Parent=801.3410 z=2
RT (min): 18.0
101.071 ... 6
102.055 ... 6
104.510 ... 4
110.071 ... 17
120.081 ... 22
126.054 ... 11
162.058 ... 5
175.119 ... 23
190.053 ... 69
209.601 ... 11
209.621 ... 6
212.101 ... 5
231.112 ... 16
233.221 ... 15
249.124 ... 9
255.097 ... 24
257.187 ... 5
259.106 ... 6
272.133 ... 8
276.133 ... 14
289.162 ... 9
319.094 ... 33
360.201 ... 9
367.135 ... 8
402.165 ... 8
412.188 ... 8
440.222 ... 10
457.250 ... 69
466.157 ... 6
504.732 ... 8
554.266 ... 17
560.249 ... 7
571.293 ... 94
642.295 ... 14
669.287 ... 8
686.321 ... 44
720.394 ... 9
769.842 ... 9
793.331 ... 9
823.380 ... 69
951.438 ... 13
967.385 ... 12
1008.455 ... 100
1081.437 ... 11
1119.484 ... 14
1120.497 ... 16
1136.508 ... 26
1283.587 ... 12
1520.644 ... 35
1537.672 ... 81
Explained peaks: y1 +R 175.119, y2 +N 289.162, y3 +A 360.201, y4 +P 457.250, y5 +N 571.293, y6 +D 686.321, y7 +H 823.380, y7^2 412.188, y8 +Q 951.438, y9 +G 1008.455, y9^2 504.732, y10 +Q 1136.508, y11 +F 1283.587, y11^2 642.295, b1 +(+42.01)-M(+15.99) 190.053, b2 +E 319.094, b3 +F 466.157, y2-NH3 272.133, y4-NH3 440.222, y5-NH3 554.266, y6-NH3 669.287, y10-NH3 1119.484, y10-NH3^2 560.249, b2-CH4SO 255.097, b3-CH4SO 402.165, b8-CH4SO 967.385, b9-CH4SO 1081.437, a1 162.058, int(NP) 212.101, int(FQ) 276.133, int(HDN) 367.135, immonium Q 101.071, immonium E 102.055, immonium H 110.071, immonium F 120.081
Assignment: (+42.01)-M(+15.99)EFQGQHDNPANR, confident, 99%
Mods: acetylation on the N-terminus and oxidation on M1
Elemental formula: C65H96N22O24S
Calculated mass: 1600.6689 Da
Error: -0.9 ppm
Bond coverage: 12 of 12
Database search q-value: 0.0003

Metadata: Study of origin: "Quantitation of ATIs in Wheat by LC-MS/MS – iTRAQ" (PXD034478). The study covers Triticum aestivum and Triticum turgidum subsp. durum. The sample: material: wholemeal flour (grain); extract: total extractable protein (50% 1-propanol, Tris-HCl, DTT), tryptic peptides; itraq mix: control cultivar (114, 116) and ATI-silenced line (115, 117). Proteolysis was carried out with trypsin. For these measurements the instrument was Q Exactive HF.